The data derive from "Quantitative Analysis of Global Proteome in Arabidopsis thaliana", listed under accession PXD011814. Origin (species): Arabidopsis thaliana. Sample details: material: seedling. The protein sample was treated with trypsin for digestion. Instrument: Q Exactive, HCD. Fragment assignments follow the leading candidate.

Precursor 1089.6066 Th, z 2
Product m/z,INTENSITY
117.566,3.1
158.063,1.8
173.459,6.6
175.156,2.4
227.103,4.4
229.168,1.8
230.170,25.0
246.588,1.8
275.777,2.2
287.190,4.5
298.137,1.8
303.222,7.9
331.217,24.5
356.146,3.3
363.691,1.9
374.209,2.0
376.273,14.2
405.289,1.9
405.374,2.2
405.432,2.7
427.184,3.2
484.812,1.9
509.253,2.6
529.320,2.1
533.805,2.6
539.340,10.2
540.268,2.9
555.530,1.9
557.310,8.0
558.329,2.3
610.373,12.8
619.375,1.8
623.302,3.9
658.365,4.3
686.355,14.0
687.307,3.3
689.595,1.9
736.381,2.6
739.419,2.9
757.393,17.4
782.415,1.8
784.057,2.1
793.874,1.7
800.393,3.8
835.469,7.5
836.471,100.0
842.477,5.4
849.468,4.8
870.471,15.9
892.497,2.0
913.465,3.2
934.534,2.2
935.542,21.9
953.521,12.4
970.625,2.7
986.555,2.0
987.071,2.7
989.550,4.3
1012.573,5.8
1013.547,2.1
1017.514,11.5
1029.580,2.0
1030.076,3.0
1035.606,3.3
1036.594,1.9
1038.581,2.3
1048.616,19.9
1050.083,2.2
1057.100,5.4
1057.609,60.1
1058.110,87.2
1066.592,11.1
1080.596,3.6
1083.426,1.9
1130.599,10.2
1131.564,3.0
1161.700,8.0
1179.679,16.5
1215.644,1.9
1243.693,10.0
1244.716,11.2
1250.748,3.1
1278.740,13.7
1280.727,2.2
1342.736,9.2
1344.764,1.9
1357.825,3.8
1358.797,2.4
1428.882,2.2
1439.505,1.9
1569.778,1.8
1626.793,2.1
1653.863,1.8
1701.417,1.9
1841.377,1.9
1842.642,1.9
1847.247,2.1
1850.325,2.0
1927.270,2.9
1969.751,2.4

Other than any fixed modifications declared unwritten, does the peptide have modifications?
Yes. On the peptide: a TMT 6/10/11-plex tag on the N-terminus, oxidation on M7 and a TMT 6/10/11-plex tag on K15.

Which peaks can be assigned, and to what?
376.27 y1
539.34 y2
610.37 y3
739.42 y4
836.47 y5
935.54 y6
1048.62 y7
1161.70 y8
331.22 b1
557.31 b3
686.36 b4
757.39 b5
870.47 b6
1017.51 b7
1130.60 b8
1243.69 b9
1342.74 b10
1357.83 y10-CH4SO
1066.59 b8-CH4SO
1179.68 b9-CH4SO
303.22 a1
529.32 a3
658.37 a4
842.48 a6
1057.61 precursor-CH4SO++
1080.60 precursor-H2O++
227.10 int. PE
298.14 int. PEA
356.15 int. PEE
374.21 int. LM[Oxidation]I
427.18 int. PEEA
540.27 int. PEEAL
230.17 intact tag
1058.11 precursor-CH4SO++ 13C

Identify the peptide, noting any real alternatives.
  [TMT6plex]-TPEEALM[Oxidation]ILVPEAYK[TMT6plex] [secure]

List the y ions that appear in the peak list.
y1, y2, y3, y4, y5, y6, y7 and y8.

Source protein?
Ferredoxin-dependent glutamate synthase 1, chloroplastic/mitochondrial (GLU1, Q9ZNZ7), residues 396 to 410; the same sequence is also encoded elsewhere (other genes: 3).